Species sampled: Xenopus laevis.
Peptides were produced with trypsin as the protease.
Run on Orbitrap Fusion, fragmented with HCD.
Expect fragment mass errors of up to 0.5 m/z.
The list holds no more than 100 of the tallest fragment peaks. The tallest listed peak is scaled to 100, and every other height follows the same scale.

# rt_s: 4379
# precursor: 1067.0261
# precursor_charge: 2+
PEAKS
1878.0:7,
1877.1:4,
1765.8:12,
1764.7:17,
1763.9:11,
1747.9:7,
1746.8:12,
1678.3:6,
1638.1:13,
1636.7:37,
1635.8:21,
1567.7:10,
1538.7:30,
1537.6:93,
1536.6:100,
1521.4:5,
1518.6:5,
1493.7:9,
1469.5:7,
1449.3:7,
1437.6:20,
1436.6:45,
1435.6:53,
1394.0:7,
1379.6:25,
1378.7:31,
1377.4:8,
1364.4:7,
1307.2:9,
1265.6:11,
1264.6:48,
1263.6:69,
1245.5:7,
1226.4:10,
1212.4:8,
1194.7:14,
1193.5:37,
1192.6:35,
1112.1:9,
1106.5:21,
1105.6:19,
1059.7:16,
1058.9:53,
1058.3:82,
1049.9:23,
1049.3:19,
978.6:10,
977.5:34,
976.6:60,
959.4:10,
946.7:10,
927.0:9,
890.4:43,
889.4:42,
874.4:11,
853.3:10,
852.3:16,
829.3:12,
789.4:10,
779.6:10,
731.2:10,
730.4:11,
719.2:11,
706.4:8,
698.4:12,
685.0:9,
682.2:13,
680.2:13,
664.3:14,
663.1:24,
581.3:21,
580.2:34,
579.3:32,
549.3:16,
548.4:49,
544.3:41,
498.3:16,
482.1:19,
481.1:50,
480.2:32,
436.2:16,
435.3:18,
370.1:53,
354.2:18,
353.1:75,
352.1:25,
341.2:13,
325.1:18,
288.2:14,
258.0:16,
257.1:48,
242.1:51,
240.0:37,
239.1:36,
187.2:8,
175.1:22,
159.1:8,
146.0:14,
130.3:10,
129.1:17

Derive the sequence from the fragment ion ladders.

The precursor ion at m/z 1067.0261 carries charge 2+, so its neutral mass is 2132.038 Da.

With water plus a proton (19.018) as the starting point, the y ladder from the C-terminus reads:
y1 175.1: +156.1 = R
y2 288.2: +113.1 = L/I
y3 435.3: +147.1 = F
y4 548.4: +113.1 = L/I
y ion 889.4: +341.0 = a gap, left open
y ion 976.6: +87.2 = S
y ion 1105.6: +129.0 = E
y ion 1192.6: +87.0 = S
y ion 1263.6: +71.0 = A
y ion 1378.7: +115.1 = D
y ion 1435.6: +56.9 = G
y ion 1536.6: +101.0 = T
y ion 1635.8: +99.2 = V
y ion 1763.9: +128.1 = K/Q
From the final y ion to the full peptide (MH+): 369.1 = a gap, left open

b series, read from the N-terminus, starting from a proton (1.007):
b2 257.1: +256.1 = possibly K/Q + K/Q
b3 370.1: +113.0 = L/I
b4 498.3: +128.2 = K/Q
b6 698.4: +200.1 = a gap that may be A + E, or C + P, or L/I + S, or T + V (this step gives no order)

From these steps alone: [gap 256.1]L(K/Q)VTGDASES[gap 341.0]LFLR. I and L are not distinguished.

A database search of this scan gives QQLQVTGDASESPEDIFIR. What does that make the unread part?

- QQ: calculated 256.117, observed 256.1
- PED: calculated 341.122, observed 341.0
The whole peptide comes to 2132.039 Da, against 2132.038 measured.

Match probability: 0.99
Interpreted peaks:
- y1 +R, 175.1
- y2 +I, 288.2
- y3 +F, 435.3
- y4 +I, 548.4
- y7 +PED, 889.4
- y8 +S, 976.6
- y9 +E, 1105.6
- y10 +S, 1192.6
- y11 +A, 1263.6
- y12 +D, 1378.7
- y13 +G, 1435.6
- y14 +T, 1536.6
- y15 +V, 1635.8
- y16 +Q, 1763.9
- b2 +QQ, 257.1
- b3 +L, 370.1
- b4 +Q, 498.3
- b6 +VT, 698.4
- y8-17, 959.4
- y11-18, 1245.5
- y14-18, 1518.6
- y16-17, 1746.8
- b2-18, 239.1
- b2-17, 240.0
- b3-18, 352.1
- b3-17, 353.1
- b4-18, 480.2
- b4-17, 481.1
- b5-18, 579.3
- b5-17, 580.2
- b6-18, 680.2
- b8-18, 852.3
- b12-18, 1226.4
- b15-18, 1567.7
- precursor-18^2+, 1058.3
- precursor-17^2+, 1058.9
- b3-17 13C, 354.2
- b4-17 13C, 482.1
- y4 13C, 549.3
- y8 13C, 977.5
- y11 13C, 1264.6
- y12 13C, 1379.6
- y13 13C, 1436.6
- y14 13C, 1537.6
- y16-17 13C, 1747.9